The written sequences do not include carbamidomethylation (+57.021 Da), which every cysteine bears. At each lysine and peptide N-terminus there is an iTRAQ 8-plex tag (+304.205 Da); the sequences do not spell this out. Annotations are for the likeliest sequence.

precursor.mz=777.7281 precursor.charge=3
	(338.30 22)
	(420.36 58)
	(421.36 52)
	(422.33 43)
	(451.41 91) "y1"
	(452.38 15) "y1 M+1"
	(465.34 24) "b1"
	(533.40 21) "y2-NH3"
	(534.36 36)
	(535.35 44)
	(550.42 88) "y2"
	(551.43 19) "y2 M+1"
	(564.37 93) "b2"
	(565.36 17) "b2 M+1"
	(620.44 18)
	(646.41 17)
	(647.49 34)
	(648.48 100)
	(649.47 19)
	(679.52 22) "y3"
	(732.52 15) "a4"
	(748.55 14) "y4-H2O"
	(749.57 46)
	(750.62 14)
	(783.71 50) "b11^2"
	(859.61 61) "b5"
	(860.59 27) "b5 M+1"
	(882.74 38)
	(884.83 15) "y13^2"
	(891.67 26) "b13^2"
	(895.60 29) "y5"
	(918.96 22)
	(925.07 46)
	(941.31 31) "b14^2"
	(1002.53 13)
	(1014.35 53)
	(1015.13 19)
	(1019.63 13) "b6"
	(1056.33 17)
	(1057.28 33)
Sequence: CVPVVCDSSQESEVK (99%)
Elemental formula: C83[13C]14H163N25[15N]2O34S2
Calculated monoisotopic mass: 2330.1708 Da
Error: -3.6 ppm
Bond coverage: 9 of 14
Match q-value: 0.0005
Order taken from the database: P3-V5, D7-Q10

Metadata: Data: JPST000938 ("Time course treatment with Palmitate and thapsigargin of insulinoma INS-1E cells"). Sample source (organism): Rattus rattus. Proteins were proteolysed with trypsin. Instrument = LTQ Orbitrap Velos; fragmentation = CID. Fragment masses are of low resolution, good to about 0.5 m/z.